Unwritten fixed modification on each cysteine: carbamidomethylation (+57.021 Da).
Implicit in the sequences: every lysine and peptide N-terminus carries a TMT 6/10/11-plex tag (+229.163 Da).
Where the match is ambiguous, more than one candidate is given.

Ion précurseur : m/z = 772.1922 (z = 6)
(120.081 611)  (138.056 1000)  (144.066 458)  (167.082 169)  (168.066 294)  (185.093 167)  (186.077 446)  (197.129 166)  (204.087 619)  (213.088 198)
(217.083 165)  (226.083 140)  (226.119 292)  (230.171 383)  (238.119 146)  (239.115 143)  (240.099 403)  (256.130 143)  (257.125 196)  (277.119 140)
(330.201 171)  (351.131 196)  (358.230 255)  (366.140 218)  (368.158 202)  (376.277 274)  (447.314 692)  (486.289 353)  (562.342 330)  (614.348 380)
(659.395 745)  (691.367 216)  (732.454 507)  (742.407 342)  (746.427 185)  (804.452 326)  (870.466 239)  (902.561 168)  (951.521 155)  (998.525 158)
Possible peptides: unknown

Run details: This sample is of Mus musculus origin. The sample: strain: C57BL/6J; material: pancreatic islets.